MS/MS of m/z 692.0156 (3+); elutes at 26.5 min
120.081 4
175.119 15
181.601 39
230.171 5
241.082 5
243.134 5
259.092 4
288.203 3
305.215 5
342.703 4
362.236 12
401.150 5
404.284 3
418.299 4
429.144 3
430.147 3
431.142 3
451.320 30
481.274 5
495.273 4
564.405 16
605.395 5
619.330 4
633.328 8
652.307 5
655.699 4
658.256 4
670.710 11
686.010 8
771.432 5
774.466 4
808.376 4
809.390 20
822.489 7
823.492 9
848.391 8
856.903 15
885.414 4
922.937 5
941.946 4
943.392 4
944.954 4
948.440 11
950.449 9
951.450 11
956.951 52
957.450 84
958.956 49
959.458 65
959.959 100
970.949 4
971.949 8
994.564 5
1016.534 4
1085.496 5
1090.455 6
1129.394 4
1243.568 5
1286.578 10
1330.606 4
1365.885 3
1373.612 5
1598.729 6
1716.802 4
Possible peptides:
  (+304.21)-GPPQSPVFEGVYNNSR and a sodium ion in place of a proton (+21.982 Da), position not fixed by the fragments | 40%
Measured neutral mass: 2073.025 Da
Fragment annotation:
120.081 4 Imm-F
175.119 15 y1
181.601 39 ?
230.171 5 ?
241.082 5 ?
243.134 5 ?
259.092 4 ?
288.203 3 ?
305.215 5 tag ion
342.703 4 ?
362.236 12 b1
401.150 5 ?
404.284 3 ?
418.299 4 ?
429.144 3 ?
430.147 3 ?
431.142 3 ?
451.320 30 ?
481.274 5 ?
495.273 4 ?
564.405 16 ?
605.395 5 ?
619.330 4 ?
633.328 8 ?
652.307 5 y11^2+
655.699 4 ?
658.256 4 ?
670.710 11 ?
686.010 8 prec-18^3+
771.432 5 b5
774.466 4 ?
808.376 4 y14^2+
809.390 20 y7
822.489 7 ?
823.492 9 ?
848.391 8 y15-17^2+
856.903 15 y15^2+
885.414 4 ?
922.937 5 ?
941.946 4 ?
943.392 4 y8-17
944.954 4 ?
948.440 11 ?
950.449 9 ?
951.450 11 ?
956.951 52 ?
957.450 84 ?
958.956 49 ?
959.458 65 ?
959.959 100 ?
970.949 4 ?
971.949 8 ?
994.564 5 ?
1016.534 4 ?
1085.496 5 ?
1090.455 6 y9-17
1129.394 4 ?
1243.568 5 ?
1286.578 10 y11-17
1330.606 4 ?
1365.885 3 ?
1373.612 5 y12-17
1598.729 6 y14-17
1716.802 4 ?

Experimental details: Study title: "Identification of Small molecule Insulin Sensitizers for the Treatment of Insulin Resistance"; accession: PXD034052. The material is from Mus musculus. Sample conditions: multiplex: pooled TMTpro-16plex channels of mixed experimental conditions. Protease: trypsin. Instrument: Orbitrap Eclipse, HCD.